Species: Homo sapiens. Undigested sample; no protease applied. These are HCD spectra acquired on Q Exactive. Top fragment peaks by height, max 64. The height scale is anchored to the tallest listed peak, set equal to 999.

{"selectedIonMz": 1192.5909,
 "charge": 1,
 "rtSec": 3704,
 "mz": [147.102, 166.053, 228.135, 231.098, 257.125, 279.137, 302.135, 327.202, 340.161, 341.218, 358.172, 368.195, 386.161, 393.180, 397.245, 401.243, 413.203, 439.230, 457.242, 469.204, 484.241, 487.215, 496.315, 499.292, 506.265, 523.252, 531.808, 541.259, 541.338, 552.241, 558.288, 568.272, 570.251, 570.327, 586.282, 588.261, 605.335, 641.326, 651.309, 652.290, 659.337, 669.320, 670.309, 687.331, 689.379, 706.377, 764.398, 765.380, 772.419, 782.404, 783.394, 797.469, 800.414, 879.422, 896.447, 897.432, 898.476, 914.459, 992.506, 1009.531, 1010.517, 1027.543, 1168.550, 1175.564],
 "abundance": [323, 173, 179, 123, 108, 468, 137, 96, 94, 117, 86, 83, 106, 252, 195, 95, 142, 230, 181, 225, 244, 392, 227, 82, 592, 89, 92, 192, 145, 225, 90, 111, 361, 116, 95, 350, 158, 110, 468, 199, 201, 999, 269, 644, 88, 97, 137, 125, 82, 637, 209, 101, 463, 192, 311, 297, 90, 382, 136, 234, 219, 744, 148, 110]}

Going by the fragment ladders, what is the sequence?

The precursor at m/z 1192.5909 with charge 1+ has a neutral mass of 1191.584 Da.

y series, reading in from the C-terminus, initial value water plus a proton (19.018):
y1 166.053: +147.035 = M(+15.99)
y2 279.137: +113.084 = L/I
y3 393.180: +114.043 = N
y4 506.265: +113.085 = L/I
y5 605.335: +99.070 = V
y6 706.377: +101.042 = T
Intact peptide (MH+) less the final y ion: 486.21 = an unassigned stretch

b ions read from the N-terminal end; the starting point is a proton (1.007):
b2 231.098: +230.091 = a gap, perhaps E + T, or M + V
b3 302.135: +71.037 = A
b5 487.215: +185.080 = a gap, perhaps A + N, or G + Q
b6 588.261: +101.046 = T
b7 687.331: +99.070 = V
b8 800.414: +113.083 = L/I
b9 914.459: +114.045 = N
b10 1027.543: +113.084 = L/I
The last b ion falls 147.04 short of MH+ minus water, which corresponds to M(+15.99)

Sequence with mass gaps: (230.091 Da)A(185.080 Da)TVLNLM(+15.99). L is written for L/I.

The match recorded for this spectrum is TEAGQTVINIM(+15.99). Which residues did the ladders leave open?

Gap 230.091 -> TE (230.090)
Gap 185.080 -> GQ (185.080)
The peptide's calculated mass is 1191.581 Da.

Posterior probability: 99%
Peak annotations:
- y1, 166.053
- y2, 279.137
- y3, 393.180
- y4, 506.265
- y5, 605.335
- y6, 706.377
- b2, 231.098
- b3, 302.135
- b5, 487.215
- b6, 588.261
- b7, 687.331
- b8, 800.414
- b9, 914.459
- b10, 1027.543
- y5-64, 541.338
- b5-18, 469.204
- b6-18, 570.251
- b7-18, 669.320
- b7-17, 670.309
- b8-18, 782.404
- b8-17, 783.394
- b9-18, 896.447
- b9-17, 897.432
- b10-18, 1009.531
- b10-17, 1010.517
- a7, 659.337
- a8, 772.419
- precursor-17, 1175.564
- IN internal, 228.135
- AGQ internal, 257.125
- VIN internal, 327.202
- INI internal, 341.218
- AGQT internal, 358.172